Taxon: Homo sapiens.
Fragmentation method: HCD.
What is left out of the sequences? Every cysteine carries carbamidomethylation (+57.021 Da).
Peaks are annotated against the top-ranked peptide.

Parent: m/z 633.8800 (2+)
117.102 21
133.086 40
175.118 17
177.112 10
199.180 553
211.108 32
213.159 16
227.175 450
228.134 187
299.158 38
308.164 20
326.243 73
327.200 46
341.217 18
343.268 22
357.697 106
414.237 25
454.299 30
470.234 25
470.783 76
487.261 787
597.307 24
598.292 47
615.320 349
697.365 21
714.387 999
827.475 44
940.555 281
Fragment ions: 714.387 [y6+], 487.261 [y4+], 199.180 [int LI-CO], 227.175 [int LI], 615.320 [y5+], 940.555 [y8+], 228.134 [int VQ], 357.697 [y6++], 470.783 [y8++], 326.243 [int LIV], 598.292 [y5-NH3+], 827.475 [y7+], 299.158 [y5-H2O++], 454.299 [int LIVQ], 470.234 [y4-NH3+], 414.237 [y7++], 597.307 [y5-H2O+], 697.365 [y6-NH3+], 308.164 [y5++], 341.217 [int IVQ], 175.118 [y1+], 213.159 [int IV]
Peptide call: (+42.01)-RKLIVQPNTR
Certainty: probable, 90%
Formula: C55H99N19O15
Theoretical neutral mass: 1265.7568 Da
Error: -9.0 ppm
Intensity explained: 96%
Protein match: Dipeptidyl peptidase 3 (DPP3, Q9NY33)
Species: Homo sapiens
Measured neutral mass: 1265.745 Da